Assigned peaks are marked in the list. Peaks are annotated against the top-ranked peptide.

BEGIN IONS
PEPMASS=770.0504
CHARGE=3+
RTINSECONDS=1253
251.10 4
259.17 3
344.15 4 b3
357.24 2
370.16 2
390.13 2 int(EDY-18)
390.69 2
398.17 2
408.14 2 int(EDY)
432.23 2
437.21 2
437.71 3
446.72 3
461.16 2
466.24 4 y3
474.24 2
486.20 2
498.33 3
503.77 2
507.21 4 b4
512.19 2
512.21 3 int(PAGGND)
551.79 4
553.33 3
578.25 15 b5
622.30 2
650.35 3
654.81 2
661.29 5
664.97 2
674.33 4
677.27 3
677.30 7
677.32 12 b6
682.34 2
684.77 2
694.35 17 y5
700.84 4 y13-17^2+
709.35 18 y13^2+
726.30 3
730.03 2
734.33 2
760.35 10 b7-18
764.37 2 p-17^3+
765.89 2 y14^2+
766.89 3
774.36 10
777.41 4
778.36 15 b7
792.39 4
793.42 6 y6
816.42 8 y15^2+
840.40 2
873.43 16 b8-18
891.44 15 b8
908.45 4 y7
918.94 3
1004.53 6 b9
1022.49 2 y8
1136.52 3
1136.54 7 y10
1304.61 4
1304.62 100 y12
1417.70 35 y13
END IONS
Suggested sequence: VEDYAVTILPAGGNDVDLYQR [high]
Mods: none; Matched intensity: 74%; Cleavages seen: 13 of 20; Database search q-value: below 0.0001; Organism: Akkermansia muciniphila; Residues whose order the peaks leave open: V1-D3, P10-A11, D17-L18, Y19-R21

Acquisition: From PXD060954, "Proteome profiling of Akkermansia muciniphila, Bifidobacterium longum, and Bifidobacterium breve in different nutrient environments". The sample was taken from Akkermansia muciniphila ATCC BAA-835. The digest was prepared with trypsin. Instrument for these spectra: timsTOF Pro.